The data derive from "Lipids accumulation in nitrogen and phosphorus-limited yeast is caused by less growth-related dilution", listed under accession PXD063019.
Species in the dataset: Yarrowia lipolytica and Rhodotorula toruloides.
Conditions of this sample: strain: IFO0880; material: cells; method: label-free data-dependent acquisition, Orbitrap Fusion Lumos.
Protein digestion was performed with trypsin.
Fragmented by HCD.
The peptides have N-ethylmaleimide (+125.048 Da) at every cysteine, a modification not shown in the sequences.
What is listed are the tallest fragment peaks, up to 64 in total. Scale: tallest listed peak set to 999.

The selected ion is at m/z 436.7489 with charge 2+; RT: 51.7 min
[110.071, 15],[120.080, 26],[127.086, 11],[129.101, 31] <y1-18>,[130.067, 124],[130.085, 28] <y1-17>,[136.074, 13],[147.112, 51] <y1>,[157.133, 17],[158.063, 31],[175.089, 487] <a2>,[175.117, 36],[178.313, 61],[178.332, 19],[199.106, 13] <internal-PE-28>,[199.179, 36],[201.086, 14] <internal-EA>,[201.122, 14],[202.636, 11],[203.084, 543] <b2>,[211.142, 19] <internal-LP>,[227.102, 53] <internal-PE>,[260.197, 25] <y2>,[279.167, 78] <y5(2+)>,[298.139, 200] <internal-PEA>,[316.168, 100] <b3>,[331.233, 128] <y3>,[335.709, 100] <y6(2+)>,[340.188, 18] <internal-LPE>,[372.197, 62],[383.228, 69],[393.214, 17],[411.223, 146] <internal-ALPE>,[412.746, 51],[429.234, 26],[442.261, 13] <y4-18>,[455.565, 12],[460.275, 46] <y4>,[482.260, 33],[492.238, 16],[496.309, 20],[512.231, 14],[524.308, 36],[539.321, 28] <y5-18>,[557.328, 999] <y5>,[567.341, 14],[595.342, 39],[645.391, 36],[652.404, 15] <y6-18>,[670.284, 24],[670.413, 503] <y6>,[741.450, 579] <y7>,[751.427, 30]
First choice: MALPEALK
How sure: near certain, 99%
Formula: C39H69N9O11S
Monoisotopic mass: 871.4837 Da
Mass error: -0.5 ppm
Matched intensity: 82%
Backbone bonds with an ion: 7 of 7
Precursor neutral mass: 871.483 Da
Peptide ends: one end was not made by the enzyme
Stretches of unproven order: none